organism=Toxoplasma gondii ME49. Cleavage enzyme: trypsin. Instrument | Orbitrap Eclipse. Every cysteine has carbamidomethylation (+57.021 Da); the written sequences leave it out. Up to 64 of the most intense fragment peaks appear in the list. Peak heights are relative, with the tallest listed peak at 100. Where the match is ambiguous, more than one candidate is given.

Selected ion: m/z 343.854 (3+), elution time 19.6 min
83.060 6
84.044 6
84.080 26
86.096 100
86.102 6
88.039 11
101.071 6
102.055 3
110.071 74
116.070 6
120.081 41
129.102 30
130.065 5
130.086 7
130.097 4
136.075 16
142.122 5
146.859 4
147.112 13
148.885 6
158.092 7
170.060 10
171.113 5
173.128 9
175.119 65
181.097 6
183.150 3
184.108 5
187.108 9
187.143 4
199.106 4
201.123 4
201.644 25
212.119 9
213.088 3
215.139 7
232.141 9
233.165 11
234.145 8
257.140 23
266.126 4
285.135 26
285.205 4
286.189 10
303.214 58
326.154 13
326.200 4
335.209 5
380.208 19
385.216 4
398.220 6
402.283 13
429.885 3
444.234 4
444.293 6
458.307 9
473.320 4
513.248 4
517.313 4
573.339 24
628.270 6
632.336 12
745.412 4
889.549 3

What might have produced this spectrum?
HFLDDVKR - 99%

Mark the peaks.
imm(K-NH3): 84.08
imm(L/I): 86.10
imm(D): 88.04
imm(H): 110.07
imm(F): 120.08
y1-NH3: 158.09
y1: 175.12
y3²⁺: 201.64
a2: 257.14
b2: 285.14
y2-H2O: 285.21
y2-NH3: 286.19
y2: 303.21
b3-H2O: 380.21
b3: 398.22
y3: 402.28
b4: 513.25
y4: 517.31
b5: 628.27
y5: 632.34
y6: 745.41